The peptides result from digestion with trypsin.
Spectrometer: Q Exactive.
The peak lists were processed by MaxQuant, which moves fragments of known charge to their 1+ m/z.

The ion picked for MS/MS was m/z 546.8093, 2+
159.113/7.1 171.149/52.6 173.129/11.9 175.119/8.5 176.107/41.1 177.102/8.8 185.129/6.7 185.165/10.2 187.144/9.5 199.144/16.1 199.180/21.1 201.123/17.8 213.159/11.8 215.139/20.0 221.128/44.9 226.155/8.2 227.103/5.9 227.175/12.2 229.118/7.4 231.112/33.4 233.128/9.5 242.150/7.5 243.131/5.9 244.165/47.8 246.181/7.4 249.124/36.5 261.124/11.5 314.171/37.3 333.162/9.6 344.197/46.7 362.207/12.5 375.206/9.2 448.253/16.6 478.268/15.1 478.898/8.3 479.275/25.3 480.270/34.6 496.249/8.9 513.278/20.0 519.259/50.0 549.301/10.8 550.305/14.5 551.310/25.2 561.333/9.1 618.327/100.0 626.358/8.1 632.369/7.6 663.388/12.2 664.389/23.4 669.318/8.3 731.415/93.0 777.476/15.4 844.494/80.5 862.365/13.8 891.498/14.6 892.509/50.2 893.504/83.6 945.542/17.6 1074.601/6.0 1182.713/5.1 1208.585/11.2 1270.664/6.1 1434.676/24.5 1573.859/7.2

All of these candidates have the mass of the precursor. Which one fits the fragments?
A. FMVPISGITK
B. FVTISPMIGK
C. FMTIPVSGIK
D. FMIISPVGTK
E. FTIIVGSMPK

FTIIVGSMPK, candidate E.

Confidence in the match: very high, 99%
Assignments: 244.165 -> y2, 375.206 -> y3, 519.259 -> y5, 618.327 -> y6, 731.415 -> y7, 844.494 -> y8, 945.542 -> y9, 249.124 -> b2, 362.207 -> b3, 226.155 -> y2-18, 231.112 -> b2-18, 344.197 -> b3-18, 221.128 -> a2, 185.165 -> int IV-28, 187.144 -> int TI-28, 199.180 -> int II-28, 213.159 -> int IV, 215.139 -> int TI, 227.175 -> int II